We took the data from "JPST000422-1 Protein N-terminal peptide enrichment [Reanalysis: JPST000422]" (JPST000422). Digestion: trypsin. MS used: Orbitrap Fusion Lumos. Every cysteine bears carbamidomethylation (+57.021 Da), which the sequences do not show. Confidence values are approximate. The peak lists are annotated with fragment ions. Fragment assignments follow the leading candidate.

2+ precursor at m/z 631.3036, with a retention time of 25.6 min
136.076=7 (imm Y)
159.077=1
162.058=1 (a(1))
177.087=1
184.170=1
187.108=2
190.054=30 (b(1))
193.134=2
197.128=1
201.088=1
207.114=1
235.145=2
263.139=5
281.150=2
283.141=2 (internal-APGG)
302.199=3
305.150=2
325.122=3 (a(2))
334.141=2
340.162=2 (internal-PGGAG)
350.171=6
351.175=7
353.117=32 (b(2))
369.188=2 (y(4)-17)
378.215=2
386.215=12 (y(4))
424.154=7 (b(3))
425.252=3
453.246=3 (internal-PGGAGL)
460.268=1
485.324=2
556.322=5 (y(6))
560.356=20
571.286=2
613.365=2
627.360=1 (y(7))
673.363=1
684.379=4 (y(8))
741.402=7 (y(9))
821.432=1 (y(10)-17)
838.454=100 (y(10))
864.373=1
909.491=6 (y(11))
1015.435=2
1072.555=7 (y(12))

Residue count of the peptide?
13 residues long.

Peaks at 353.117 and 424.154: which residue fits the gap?
The match is alanine (A): gap 71.037, residue mass 71.037.

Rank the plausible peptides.
[Acetyl]-M[Oxidation]YAPGGAGLPGGR [0.99]

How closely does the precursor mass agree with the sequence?
The m/z calculates to 631.3033, so the error is +0.4 ppm.

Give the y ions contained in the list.
y4, y6, y7, y8, y9, y10, y11 and y12.

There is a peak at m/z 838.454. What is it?
That peak, m/z 838.454, is y(10): the last 10 residues (PGGAGLPGGR), charge 1+.